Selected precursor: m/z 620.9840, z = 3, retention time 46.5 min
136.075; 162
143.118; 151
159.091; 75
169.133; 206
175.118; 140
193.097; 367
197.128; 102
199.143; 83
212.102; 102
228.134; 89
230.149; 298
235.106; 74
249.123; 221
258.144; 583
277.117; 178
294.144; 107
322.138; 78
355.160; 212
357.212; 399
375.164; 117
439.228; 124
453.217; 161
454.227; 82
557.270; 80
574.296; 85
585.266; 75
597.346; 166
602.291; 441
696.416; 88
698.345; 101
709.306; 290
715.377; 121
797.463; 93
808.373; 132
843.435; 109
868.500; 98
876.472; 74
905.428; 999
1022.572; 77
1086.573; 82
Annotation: y1 +R = 175.12, y5 = 709.31, y5^2 = 355.16, y6 +V = 808.37, y7 +P = 905.43, y7^2 = 453.22, b2 +(+57.02)-LG = 228.13, b4 +PN = 439.23, b5 +Y = 602.29, b6 +L = 715.38, b7 +Q = 843.44, b5-17 = 585.27, b6-17 = 698.35, a1 = 143.12, a5 = 574.30, internal-PV-28 = 169.13, internal-PV = 197.13, internal-PN = 212.10, internal-PNY = 375.16, imm Y = 136.08
Proposed peptide: (+57.02)-LGPNYLQIPVNC(+57.02)PYR
Match confidence: 0.70
Alternatives: something unlisted (confidence 0.30)

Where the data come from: Experimental condition: material: liver. The enzyme used for digestion was trypsin. The fragments were produced by HCD.